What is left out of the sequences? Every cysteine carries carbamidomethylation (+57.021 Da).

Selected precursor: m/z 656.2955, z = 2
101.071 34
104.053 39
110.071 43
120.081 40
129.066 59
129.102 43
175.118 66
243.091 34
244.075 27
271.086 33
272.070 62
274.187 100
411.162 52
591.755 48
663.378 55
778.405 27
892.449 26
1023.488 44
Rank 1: QCMNDFLEVR
Confidence: confident, 99%
Mods: only the fixed ones
Molecular formula: C54H86N16O18S2
Calculated monoisotopic mass: 1310.5747 Da
Mass error: +1.3 ppm
Share of listed intensity explained: 63%
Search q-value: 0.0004
Protein: Cubilin (Cubn, O70244)
Protein positions: 3447-3456
Protein's organism: Rattus norvegicus
Fragment matches:
ion	m/z
a1	101.07
immonium M	104.05
immonium F	120.08
y1	175.12
b2-H2O	271.09
b2-NH3	272.07
y2	274.19
y5	663.38
y6	778.41
y7	892.45
y8	1023.49

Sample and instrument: This sample is of Rattus norvegicus origin. Sample details: method: nanoLC-MS/MS, data-dependent acquisition, label-free. enzyme=trypsin.